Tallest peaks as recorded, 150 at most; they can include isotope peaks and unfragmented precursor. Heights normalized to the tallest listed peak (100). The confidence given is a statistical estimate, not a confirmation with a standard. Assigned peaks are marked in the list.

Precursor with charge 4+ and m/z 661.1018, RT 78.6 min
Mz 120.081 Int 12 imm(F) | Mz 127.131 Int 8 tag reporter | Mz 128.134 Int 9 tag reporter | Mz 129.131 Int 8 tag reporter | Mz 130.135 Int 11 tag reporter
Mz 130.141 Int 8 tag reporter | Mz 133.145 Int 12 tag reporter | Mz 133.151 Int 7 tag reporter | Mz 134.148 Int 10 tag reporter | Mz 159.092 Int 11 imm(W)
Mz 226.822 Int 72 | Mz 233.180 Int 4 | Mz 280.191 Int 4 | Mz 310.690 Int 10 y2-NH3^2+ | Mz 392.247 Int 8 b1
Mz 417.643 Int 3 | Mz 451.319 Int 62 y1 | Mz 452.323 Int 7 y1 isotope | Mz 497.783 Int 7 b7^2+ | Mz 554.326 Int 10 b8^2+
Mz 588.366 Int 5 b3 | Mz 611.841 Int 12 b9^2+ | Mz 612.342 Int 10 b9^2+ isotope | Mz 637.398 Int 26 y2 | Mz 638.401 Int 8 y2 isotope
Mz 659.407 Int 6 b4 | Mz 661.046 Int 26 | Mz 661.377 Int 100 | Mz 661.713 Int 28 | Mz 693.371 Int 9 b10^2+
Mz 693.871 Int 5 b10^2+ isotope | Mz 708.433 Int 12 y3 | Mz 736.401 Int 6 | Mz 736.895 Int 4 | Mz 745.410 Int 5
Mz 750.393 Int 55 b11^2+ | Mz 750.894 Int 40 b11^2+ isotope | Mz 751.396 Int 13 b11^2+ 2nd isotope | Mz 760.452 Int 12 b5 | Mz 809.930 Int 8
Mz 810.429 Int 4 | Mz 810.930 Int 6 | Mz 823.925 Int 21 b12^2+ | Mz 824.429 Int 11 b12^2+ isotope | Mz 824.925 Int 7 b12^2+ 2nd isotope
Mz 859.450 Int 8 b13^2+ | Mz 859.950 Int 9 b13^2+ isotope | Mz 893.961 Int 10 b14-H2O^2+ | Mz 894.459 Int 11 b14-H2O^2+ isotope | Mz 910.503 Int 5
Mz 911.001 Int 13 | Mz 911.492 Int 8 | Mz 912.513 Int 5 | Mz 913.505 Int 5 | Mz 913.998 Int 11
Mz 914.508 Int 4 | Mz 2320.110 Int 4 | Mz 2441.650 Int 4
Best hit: (tmtpro)-SPVATPHLDYNFASEAWK(tmtpro)
Certainty: secure, 99%
Calculated monoisotopic mass: 2640.3833 Da
Precursor error: -2.0 ppm
Explained intensity: 60%
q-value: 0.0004
Protein match: Uncharacterized protein (Bd2356, Q6MKN2)
Position in protein: 64-81
Residues the ladder does not order: P2-V3, P6-H7, S14-E15

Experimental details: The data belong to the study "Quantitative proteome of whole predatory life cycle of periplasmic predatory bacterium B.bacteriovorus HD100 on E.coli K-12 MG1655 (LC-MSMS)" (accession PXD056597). Sample species: Bdellovibrio bacteriovorus HD100. Recorded for this sample: strain: HD100 and K-12 MG1655; material: cell pellet; genotype: wild type; medium: Ca/HEPES buffer. The proteins underwent trypsin digestion. The instrument was Orbitrap Fusion Lumos.